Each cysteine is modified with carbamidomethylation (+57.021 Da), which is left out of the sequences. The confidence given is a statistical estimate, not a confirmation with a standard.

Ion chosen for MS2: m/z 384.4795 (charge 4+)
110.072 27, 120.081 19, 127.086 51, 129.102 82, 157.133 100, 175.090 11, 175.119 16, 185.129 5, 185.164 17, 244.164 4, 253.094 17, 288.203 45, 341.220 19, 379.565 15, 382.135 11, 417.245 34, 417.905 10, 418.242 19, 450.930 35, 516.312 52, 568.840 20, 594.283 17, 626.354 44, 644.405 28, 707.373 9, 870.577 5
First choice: ALVDHELIKVEIR 99%
Modifications: none; Elemental formula: C69H119N19O20; Monoisotopic mass: 1533.8879 Da; Precursor error: +0.7 ppm; Bond coverage: 9 of 12; Protein's organism: Pseudomonas putida; Neutral mass: 1533.889 Da; Residues whose order the peaks leave open: A1-L2, H5-E6
Labelled peaks: {"a2": 157.133, "y4": 516.312, "y2": 288.203, "y10^2+": 626.354, "y11^3+": 450.930, "y3": 417.245, "y5": 644.405, "H immonium": 110.072, "y9^2+": 568.840, "int DH": 253.094, "y1": 175.119, "y9^3+": 379.565, "int DHE": 382.135, "y10^3+": 417.905, "y7": 870.577, "b2": 185.129}

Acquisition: Sample species: Pseudomonas putida KT2440. Protein cleavage by trypsin. These spectra were measured on LTQ Orbitrap XL.